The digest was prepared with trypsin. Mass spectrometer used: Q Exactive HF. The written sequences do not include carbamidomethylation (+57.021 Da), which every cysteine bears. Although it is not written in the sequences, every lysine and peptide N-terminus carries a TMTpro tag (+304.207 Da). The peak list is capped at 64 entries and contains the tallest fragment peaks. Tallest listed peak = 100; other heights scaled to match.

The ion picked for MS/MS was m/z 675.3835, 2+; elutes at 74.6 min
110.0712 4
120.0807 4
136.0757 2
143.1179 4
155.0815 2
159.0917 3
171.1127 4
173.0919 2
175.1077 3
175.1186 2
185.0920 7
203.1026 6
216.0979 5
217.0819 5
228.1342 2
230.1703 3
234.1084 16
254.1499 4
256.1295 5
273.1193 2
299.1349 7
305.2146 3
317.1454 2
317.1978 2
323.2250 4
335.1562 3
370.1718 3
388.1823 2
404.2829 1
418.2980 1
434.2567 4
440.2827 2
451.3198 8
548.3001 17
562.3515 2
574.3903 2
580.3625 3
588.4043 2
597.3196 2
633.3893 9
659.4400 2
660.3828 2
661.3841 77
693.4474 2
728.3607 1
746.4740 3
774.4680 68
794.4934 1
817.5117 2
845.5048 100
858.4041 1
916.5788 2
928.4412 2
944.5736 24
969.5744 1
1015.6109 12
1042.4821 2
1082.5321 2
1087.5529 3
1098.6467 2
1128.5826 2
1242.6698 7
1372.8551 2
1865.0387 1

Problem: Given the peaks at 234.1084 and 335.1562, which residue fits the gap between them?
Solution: The step is 101.0478; threonine (T) has residue mass 101.0477 and matches it.

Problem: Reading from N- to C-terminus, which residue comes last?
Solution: Asparagine, i.e. N.

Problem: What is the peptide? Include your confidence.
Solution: ENIIAVATTN (prob. 0.99)

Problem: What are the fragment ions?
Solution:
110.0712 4 ?
120.0807 4 ?
136.0757 2 ?
143.1179 4 internal AV-28
155.0815 2 internal AT-18
159.0917 3 ?
171.1127 4 internal AV
173.0919 2 internal AT
175.1077 3 internal TT-28
175.1186 2 ?
185.0920 7 internal TT-18
203.1026 6 internal TT
216.0979 5 y2-18
217.0819 5 y2-17
228.1342 2 internal NI
230.1703 3 ?
234.1084 16 y2
254.1499 4 ?
256.1295 5 ?
273.1193 2 ?
299.1349 7 ?
305.2146 3 whole tag
317.1454 2 y3-18
317.1978 2 ?
323.2250 4 ?
335.1562 3 y3
370.1718 3 ?
388.1823 2 y4-18
404.2829 1 ?
418.2980 1 ?
434.2567 4 b1
440.2827 2 ?
451.3198 8 ?
548.3001 17 b2
562.3515 2 ?
574.3903 2 ?
580.3625 3 ?
588.4043 2 ?
597.3196 2 ?
633.3893 9 a3
659.4400 2 ?
660.3828 2 ?
661.3841 77 b3
693.4474 2 ?
728.3607 1 ?
746.4740 3 a4
774.4680 68 b4
794.4934 1 ?
817.5117 2 a5
845.5048 100 b5
858.4041 1 ?
916.5788 2 a6
928.4412 2 ?
944.5736 24 b6
969.5744 1 ?
1015.6109 12 b7
1042.4821 2 ?
1082.5321 2 ?
1087.5529 3 ?
1098.6467 2 b8-18
1128.5826 2 ?
1242.6698 7 ?
1372.8551 2 ?
1865.0387 1 ?

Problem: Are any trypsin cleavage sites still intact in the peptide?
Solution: Zero missed sites.